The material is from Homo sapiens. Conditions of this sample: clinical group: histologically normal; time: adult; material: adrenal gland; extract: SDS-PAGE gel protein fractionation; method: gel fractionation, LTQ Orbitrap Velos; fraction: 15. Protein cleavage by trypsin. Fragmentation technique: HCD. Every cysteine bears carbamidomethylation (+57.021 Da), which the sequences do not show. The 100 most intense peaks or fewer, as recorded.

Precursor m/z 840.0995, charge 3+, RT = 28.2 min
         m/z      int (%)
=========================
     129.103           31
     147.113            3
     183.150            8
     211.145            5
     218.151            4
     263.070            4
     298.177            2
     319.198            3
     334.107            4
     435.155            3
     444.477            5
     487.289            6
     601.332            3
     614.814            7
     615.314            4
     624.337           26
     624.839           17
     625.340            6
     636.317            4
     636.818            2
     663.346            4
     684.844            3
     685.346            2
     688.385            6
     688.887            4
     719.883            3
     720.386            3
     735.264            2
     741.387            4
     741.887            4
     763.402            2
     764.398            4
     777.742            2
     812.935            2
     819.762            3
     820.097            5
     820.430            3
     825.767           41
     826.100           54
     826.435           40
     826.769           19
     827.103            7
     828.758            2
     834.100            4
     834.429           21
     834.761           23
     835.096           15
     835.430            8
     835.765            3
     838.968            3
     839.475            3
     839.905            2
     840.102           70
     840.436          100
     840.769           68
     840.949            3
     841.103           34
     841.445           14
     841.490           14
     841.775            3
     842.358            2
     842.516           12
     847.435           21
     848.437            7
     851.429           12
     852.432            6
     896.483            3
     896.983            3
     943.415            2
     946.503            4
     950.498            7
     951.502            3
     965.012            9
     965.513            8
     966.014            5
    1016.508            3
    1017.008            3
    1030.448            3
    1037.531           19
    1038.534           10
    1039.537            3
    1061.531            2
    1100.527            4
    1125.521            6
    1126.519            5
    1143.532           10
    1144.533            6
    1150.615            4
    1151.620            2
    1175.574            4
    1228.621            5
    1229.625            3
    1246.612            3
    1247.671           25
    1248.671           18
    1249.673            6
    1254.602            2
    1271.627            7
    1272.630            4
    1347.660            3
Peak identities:
147.113: y1
218.151: y2
319.198: y3
487.289: y5
601.332: y6
764.398: y7
851.429: y8
950.498: y9
1037.531: y10
1150.615: y11
1247.671: y12
624.337: y12++
688.385: y13++
896.483: y17++
965.012: y18++
943.415: b8
1030.448: b9
1143.532: b10
1271.627: b11
636.317: b11++
684.844: b12++
741.387: b13++
834.429: b15++
1016.508: b18++
129.103: y1-H2O
1125.521: b10-H2O
1254.602: b11-NH3
834.100: parent-H2O+++
840.102: parent+++
183.150: int PI-CO
211.145: int PI
298.177: int PIS
624.839: y12++ isotope
625.340: y12++ 2nd isotope
636.818: b11++ isotope
685.346: b12++ isotope
688.887: y13++ isotope
741.887: b13++ isotope
840.436: parent+++ isotope
840.769: parent+++ 2nd isotope
841.103: parent+++ 3rd isotope
852.432: y8 isotope
896.983: y17++ isotope
951.502: y9 isotope
965.513: y18++ isotope
966.014: y18++ 2nd isotope
1017.008: b18++ isotope
1038.534: y10 isotope
1039.537: y10 2nd isotope
1126.519: b10-H2O isotope
1144.533: b10 isotope
1151.620: y11 isotope
1248.671: y12 isotope
1249.673: y12 2nd isotope
1272.630: b11 isotope
Likeliest peptide: TSETK(carb)HDTSLKPISVSYNPATAK [very likely] / (carb)-TSETKHDTSLKPISVSYNPATAK [long shot]
Positional isomers that this scan does not fully resolve.
Mods: carbamylation on K5
Formula: C108H176N30O39
Precursor mass error: +2.2 ppm
Explained intensity: 63%
Protein: Carbonic anhydrase 1 (CA1, P00915)
Residues: 36-58
Organism: Homo sapiens